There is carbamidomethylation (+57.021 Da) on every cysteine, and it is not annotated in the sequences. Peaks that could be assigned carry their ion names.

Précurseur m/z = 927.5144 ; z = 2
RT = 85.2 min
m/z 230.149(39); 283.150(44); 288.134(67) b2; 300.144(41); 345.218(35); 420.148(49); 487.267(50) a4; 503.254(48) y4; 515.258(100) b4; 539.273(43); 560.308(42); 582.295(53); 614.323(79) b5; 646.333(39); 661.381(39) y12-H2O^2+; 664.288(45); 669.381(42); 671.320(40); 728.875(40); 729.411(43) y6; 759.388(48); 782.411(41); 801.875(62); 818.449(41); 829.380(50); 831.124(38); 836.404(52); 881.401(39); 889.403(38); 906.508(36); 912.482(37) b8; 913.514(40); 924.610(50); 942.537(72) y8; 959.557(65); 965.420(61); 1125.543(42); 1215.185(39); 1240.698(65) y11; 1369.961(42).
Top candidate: (+26.02)-FNLNVQAVNVLLDNVR
ID confidence: 0.40
Not ruled out: anything else (confidence 0.60)
Precursor neutral mass: 1853.014 Da

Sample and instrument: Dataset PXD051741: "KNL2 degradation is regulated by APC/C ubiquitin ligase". This sample is of Arabidopsis thaliana origin. Proteolysis: trypsin. Source instrument: maXis.